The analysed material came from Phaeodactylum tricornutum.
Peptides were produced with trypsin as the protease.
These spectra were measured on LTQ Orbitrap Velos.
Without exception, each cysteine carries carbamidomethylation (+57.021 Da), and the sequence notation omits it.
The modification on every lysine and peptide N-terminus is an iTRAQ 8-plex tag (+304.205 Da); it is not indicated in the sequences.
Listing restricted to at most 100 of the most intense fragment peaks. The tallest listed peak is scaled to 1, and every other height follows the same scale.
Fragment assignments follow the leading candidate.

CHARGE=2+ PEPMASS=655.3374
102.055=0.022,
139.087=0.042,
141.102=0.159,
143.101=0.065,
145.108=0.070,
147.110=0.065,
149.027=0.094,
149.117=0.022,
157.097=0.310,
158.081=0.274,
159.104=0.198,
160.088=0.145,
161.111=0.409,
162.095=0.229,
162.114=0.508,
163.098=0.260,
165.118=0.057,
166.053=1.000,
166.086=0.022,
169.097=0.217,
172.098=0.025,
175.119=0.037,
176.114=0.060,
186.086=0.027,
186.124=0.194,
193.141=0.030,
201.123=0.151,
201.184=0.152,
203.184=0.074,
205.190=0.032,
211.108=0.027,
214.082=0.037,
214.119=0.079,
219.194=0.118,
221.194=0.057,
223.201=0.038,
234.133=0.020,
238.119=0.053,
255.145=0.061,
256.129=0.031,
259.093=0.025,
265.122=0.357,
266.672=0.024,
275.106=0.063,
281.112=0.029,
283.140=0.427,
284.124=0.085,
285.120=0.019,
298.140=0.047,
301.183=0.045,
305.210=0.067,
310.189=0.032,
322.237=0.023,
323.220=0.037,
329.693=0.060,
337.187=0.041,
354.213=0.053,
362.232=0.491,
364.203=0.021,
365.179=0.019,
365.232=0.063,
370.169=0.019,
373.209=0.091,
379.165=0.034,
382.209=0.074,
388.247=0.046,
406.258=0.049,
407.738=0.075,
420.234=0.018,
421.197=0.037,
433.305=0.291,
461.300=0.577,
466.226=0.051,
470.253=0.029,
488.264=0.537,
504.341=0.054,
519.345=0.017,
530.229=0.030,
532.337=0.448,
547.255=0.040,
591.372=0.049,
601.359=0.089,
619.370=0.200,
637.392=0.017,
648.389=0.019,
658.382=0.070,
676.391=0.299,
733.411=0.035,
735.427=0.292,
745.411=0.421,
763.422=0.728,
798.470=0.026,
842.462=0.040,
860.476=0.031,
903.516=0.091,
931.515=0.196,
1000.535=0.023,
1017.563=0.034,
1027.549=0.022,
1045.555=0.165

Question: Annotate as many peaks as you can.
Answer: 166.05 is y(1), 265.12 is y(2), 379.17 is y(3), 547.26 is y(5), 362.23 is b(1), 461.30 is b(2), 532.34 is b(3), 619.37 is b(4), 676.39 is b(5), 763.42 is b(6), 860.48 is b(7), 931.52 is b(8), 1045.56 is b(9), 102.06 is y(1)-CH4SO, 201.12 is y(2)-CH4SO, 530.23 is y(5)-NH3, 601.36 is b(4)-H2O, 658.38 is b(5)-H2O, 745.41 is b(6)-H2O, 842.46 is b(7)-H2O, 1027.55 is b(9)-H2O, 433.31 is a(2), 504.34 is a(3), 591.37 is a(4), 735.43 is a(6), 903.52 is a(8), 1017.56 is a(9), 141.10 is int. PA-CO, 169.10 is int. PA, 186.09 is int. AN, 186.12 is int. NV-CO, 214.12 is int. NV, 238.12 is int. SPA-H2O, 256.13 is int. SPA, 283.14 is int. PAN, 370.17 is int. SPAN, 382.21 is int. PANV, 305.21 is tag ion

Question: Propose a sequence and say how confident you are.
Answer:
1. GVASGSPANVM(ox) (very high)

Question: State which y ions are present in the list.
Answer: y1, y2, y3 and y5.

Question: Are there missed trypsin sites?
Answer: Count: 0.

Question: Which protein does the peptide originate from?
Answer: Uncharacterized protein (PHATRDRAFT_50214, B7GDC2), residues 80 to 90 (other genes whose proteins hold it: 1).

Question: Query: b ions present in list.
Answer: b1, b2, b3, b4, b5, b6, b7, b8 and b9.